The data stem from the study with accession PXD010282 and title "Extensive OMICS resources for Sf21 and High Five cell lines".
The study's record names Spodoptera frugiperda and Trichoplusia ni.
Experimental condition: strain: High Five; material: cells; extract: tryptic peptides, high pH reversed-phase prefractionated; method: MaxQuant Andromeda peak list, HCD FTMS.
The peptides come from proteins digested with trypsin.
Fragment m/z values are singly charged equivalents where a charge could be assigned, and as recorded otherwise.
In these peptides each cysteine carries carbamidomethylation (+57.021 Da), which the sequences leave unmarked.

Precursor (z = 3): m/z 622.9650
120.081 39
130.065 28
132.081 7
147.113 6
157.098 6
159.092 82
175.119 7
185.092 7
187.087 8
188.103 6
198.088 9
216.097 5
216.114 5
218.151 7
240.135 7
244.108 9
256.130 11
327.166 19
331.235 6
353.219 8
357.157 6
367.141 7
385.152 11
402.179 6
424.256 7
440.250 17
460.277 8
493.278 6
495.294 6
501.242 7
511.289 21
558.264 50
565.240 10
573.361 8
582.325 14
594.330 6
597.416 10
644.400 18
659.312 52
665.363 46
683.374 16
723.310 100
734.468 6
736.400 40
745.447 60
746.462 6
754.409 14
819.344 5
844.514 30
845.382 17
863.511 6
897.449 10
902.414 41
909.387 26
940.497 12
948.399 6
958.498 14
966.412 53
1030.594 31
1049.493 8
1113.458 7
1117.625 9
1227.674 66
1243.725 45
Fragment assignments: {"y1": 175.12, "y4": 565.24, "y6": 723.31, "y7": 909.39, "y8": 966.41, "b2": 185.09, "b3": 256.13, "b4": 327.17, "b5": 440.25, "b6": 511.29, "b7": 582.33, "b8": 683.37, "b9": 754.41, "b11": 958.50, "y4-CH4SO": 501.24, "y5-CH4SO": 558.26, "y6-CH4SO": 659.31, "y8-CH4SO": 902.41, "y8-H2O": 948.40, "b6-H2O": 493.28, "b8-H2O": 665.36, "b9-H2O": 736.40, "b11-H2O": 940.50, "a2": 157.10, "int GW-CO": 216.11, "int PAA": 240.14, "int GW": 244.11, "int PAAL": 353.22, "int GWTG": 402.18, "int PAALA": 424.26, "int PAALAA": 495.29, "Imm-F": 120.08, "Imm-W": 159.09}
Proposed peptides: {"SPAALAATAFGWTGNM[Oxidation]ER": "high, 98%"}
Modifications: oxidation on M16 | Theoretical neutral mass: 1865.8730 Da | Precursor error: +0.1 ppm | Bonds covered: 13 of 17 | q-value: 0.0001 | Observed mass: 1865.873 Da | Order not shown by the fragments: S1-P2, T13-G14, N15-E17